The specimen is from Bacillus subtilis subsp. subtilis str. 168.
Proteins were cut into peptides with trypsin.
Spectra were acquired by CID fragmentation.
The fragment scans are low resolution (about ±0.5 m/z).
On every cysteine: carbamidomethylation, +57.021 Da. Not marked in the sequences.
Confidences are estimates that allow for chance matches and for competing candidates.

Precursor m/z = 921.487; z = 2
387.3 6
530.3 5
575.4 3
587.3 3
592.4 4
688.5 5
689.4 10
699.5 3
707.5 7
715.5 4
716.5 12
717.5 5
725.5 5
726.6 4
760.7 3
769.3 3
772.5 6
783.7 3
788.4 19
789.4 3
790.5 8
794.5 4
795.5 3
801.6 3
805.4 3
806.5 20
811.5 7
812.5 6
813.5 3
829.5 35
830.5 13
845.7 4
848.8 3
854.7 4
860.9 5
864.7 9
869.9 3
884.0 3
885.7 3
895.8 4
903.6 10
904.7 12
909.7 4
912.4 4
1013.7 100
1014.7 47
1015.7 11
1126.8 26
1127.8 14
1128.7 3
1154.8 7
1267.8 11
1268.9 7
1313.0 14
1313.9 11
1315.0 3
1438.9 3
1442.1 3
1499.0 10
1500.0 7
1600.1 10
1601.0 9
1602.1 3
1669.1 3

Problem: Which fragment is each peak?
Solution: y3 = 387.3; y7 = 845.7; y9 = 1013.7; y11 = 1313.0; y13 = 1499.0; y14 = 1600.1; y15^2 = 864.7; b5 = 530.3; b7 = 829.5; b7-H2O = 811.5; b13-NH3 = 1438.9; a6 = 688.5; a7 = 801.6; b6 or y6 = 716.5; y10 or b10 = 1126.8; b7 13C = 830.5; y9 13C = 1014.7; y11 13C = 1313.9; y13 13C = 1500.0; y14 13C = 1601.0

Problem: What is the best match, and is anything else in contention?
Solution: NKTGEWLPAETLDVIR
Confidence in the match: 99%
Alternatives: -

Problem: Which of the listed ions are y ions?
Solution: y3, y7, y9, y11, y13, y14 and y15.

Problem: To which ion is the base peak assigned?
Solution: The ion y9 accounts for m/z 1013.7: the last 9 residues (PAETLDVIR), charge 1+.

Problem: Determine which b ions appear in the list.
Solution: b5 and b7.

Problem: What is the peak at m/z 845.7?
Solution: m/z 845.7 = y7; the last 7 residues (ETLDVIR), charge 1+.